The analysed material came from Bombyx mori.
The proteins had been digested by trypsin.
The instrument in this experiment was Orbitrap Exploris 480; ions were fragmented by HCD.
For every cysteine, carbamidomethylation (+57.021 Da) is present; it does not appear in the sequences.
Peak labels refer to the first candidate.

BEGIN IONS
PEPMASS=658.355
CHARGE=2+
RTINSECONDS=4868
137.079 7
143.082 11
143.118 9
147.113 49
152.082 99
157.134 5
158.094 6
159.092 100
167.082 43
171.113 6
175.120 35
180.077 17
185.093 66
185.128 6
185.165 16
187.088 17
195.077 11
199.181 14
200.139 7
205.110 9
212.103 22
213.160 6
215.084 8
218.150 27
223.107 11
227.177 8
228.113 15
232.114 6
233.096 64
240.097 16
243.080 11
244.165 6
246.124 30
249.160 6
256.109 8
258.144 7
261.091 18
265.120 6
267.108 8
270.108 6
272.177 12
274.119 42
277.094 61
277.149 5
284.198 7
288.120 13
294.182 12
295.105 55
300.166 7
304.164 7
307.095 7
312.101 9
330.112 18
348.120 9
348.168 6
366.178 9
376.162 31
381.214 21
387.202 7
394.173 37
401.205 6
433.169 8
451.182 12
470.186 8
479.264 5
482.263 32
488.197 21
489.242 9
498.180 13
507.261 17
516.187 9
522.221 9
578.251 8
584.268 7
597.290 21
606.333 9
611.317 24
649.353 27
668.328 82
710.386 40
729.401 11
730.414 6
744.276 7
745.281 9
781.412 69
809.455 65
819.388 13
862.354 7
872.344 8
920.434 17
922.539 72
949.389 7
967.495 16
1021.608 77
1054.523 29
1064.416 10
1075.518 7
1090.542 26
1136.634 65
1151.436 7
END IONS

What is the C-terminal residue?
R = arginine.

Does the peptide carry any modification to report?
Yep: acetylation on the N-terminus.

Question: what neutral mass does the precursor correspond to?
Taking the proton mass 1.00728 off the m/z and then multiplying by 2 gives 1314.695 Da.

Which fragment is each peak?
175.120 y1 +R
611.317 y5
710.386 y6 +V
809.455 y7 +V
922.539 y8 +I
1021.608 y9 +V
1136.634 y10 +D
180.077 b1 +[+42.0106]-H
295.105 b2 +D
394.173 b3 +V
507.261 b4 +I
606.333 b5 +V
158.094 y1-NH3
277.094 b2-H2O
376.162 b3-H2O
152.082 a1
267.108 a2
366.178 a3
479.264 a4
649.353 p-H2O++

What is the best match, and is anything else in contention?
1. [+42.0106]-HDVIVVSVSYR, fairly high

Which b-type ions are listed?
b1, b2, b3, b4 and b5.

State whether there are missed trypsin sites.
It has none.

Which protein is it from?
Carboxylic ester hydrolase (101740845, A0A8R2AIW5), residues 140 to 150 (shared; other genes: 1).